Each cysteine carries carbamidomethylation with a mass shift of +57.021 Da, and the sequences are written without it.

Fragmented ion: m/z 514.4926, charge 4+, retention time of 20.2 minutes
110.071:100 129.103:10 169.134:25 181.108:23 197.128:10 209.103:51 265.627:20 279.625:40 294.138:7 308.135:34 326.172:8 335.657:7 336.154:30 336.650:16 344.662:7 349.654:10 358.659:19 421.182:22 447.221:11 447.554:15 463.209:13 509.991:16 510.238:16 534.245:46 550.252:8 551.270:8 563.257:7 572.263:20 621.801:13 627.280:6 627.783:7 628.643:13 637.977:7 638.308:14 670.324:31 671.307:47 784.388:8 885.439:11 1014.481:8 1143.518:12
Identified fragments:
110.071 → Imm-H
209.103 → b(2)
671.307 → y(5)
534.245 → y(4)
279.625 → b(5)(2+)
308.135 → b(6)(2+)
670.324 → y(11)(2+)
336.154 → y(5)(2+)
169.134 → internal-PV-CO
181.108 → a(2)
421.182 → b(4)
572.263 → y(9)(2+)
358.659 → b(7)(2+)
510.238 → precursor-NH3(4+)
509.991 → precursor-H2O(4+)
447.554 → y(11)(3+) M+1
463.209 → y(3)
621.801 → y(10)(2+)
1143.518 → y(9)
447.221 → y(11)(3+)
885.439 → y(7)
197.128 → internal-PV
349.654 → b(7)-H2O(2+)
1014.481 → y(8)
784.388 → y(6)
326.172 → internal-PVE
627.783 → b(12)-H2O(2+) M+1
563.257 → y(9)-H2O(2+)
627.280 → b(12)-H2O(2+)
Peptide: HAPDHGTPVEETLHACQR
Match confidence: 0.99
Formula: C85H131N29O29S; Error: +1.2 ppm; Share of listed intensity explained: 85%; From protein: Aflatoxin B1 aldehyde reductase member 2 (AKR7A2, O43488); Location: 141-158; Organism: Homo sapiens

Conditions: The sample derives from Homo sapiens. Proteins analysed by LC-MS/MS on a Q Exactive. The sample: method: Q Exactive, LC-MS/MS. Fragmentation: HCD.